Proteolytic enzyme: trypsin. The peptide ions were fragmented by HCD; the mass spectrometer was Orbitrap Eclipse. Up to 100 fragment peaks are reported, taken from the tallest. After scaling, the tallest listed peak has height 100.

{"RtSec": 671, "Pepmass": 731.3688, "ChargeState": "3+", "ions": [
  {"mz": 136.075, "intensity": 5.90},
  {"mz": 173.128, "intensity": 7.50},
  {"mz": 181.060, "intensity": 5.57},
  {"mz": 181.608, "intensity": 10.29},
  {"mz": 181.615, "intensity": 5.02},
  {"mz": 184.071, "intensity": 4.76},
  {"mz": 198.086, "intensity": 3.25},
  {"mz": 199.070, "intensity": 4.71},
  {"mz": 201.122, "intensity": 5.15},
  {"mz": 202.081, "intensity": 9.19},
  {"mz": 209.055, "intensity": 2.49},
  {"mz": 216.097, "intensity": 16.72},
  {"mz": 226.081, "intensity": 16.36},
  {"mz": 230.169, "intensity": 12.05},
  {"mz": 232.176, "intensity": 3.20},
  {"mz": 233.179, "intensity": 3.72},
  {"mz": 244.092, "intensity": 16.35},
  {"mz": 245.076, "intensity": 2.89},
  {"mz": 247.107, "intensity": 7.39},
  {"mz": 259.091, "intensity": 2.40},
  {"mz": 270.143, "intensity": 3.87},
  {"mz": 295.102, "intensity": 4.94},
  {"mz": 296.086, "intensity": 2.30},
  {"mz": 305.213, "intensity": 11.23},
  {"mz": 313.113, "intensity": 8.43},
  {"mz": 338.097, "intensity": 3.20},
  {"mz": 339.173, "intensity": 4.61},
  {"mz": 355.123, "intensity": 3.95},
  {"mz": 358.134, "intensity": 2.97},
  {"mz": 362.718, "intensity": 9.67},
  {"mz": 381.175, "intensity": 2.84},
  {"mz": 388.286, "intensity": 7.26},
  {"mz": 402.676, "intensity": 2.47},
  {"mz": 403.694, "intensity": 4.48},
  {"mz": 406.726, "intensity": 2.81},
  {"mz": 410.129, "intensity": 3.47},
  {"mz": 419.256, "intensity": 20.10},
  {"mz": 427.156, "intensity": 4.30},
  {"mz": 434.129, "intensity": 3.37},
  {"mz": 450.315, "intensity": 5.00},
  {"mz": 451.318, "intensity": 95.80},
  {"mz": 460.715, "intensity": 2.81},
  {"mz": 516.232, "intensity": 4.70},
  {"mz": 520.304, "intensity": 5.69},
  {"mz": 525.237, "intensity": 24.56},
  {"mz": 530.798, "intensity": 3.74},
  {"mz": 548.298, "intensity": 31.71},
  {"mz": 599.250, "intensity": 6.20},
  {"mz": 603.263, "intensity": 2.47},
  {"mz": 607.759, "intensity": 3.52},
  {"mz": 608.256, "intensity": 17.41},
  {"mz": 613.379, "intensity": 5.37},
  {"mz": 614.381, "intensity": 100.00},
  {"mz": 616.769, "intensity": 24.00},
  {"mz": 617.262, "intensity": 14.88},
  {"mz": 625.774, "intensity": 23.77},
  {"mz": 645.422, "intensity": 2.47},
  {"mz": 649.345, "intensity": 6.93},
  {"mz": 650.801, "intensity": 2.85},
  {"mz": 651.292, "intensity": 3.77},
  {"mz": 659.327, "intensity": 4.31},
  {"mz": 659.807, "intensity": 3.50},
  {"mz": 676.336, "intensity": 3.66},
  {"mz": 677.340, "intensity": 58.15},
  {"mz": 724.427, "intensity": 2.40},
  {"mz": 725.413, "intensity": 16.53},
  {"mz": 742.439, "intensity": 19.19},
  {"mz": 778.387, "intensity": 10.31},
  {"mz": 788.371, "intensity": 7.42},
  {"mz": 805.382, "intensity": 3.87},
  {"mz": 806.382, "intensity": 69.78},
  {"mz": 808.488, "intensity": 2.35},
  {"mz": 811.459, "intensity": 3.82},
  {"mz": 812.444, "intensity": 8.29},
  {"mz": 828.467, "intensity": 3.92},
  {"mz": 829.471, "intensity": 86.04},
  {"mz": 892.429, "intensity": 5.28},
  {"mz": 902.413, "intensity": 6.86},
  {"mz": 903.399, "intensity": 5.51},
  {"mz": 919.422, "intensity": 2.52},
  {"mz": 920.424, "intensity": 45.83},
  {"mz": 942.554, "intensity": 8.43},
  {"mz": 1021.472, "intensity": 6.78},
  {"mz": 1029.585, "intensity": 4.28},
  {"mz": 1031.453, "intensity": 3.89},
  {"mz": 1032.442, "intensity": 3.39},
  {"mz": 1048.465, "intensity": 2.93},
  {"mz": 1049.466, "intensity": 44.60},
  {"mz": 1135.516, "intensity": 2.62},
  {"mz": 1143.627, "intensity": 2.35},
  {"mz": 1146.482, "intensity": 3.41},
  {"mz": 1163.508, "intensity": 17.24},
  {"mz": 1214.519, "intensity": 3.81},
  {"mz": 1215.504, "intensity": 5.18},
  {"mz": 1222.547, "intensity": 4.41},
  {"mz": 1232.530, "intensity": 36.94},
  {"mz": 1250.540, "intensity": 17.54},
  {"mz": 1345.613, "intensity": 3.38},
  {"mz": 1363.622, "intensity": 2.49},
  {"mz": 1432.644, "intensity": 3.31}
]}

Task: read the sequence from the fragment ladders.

At charge 3+, a precursor m/z of 731.3688 gives a neutral mass of 2191.085 Da.

From a start of water plus a proton (19.018), the y ions read from the C-terminal end:
y1 451.318: +432.300 = K(+304.21)
y2 614.381: +163.063 = Y
y3 742.439: +128.058 = Q
y4 829.471: +87.032 = S
y5 942.554: +113.083 = L/I
y6 1029.585: +87.031 = S
y7 1143.627: +114.042 = N
From the final y ion to the whole peptide (MH+): 1048.46 = unidentified residues

b ladder, read from the N-terminal end, beginning with a proton (1.007):
b1 419.256: +418.249 = N with the terminal +304.21
b2 548.298: +129.042 = E
b3 677.340: +129.042 = E
b4 806.382: +129.042 = E
b5 920.424: +114.042 = N
b6 1049.466: +129.042 = E
b7 1163.508: +114.042 = N
b8 1250.540: +87.032 = S
b9 1363.622: +113.082 = L/I

The spectrum is assigned to [TMTpro]-NEEENENSISQYK[TMTpro], calculated mass 2191.089 Da. Caveat: nothing in these steps tells L from I.

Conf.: 0.99
Fragment ions: imm(Y) at 136.075, internal SI-CO at 173.128, internal NS-H2O at 184.071, internal SQ-H2O at 198.086, internal SI at 201.122, internal NS at 202.081, internal SQ at 216.097, internal EN-H2O at 226.081, internal EN at 244.092, internal EE at 259.091, cleaved tag at 305.213, internal NEN at 358.134, y4-NH3 2+ at 406.726, b1 at 419.256, y1 at 451.318, a2 at 520.304, b2 at 548.298, y2 at 614.381, a3 at 649.345, b3-H2O at 659.327, b3 at 677.340, y3-H2O at 724.427, y3-NH3 at 725.413, y3 at 742.439, a4 at 778.387, b4-H2O at 788.371, b4 at 806.382, y4-H2O at 811.459, y4-NH3 at 812.444, y4 at 829.471, a5 at 892.429, b5-H2O at 902.413, b5-NH3 at 903.399, b5 at 920.424, y5 at 942.554, a6 at 1021.472, y6 at 1029.585, b6-H2O at 1031.453, b6-NH3 at 1032.442, b6 at 1049.466, a7 at 1135.516, y7 at 1143.627, b7-NH3 at 1146.482, b7 at 1163.508, a8 at 1222.547, b8-H2O at 1232.530, b8 at 1250.540, b9-H2O at 1345.613, b9 at 1363.622, b10-H2O at 1432.644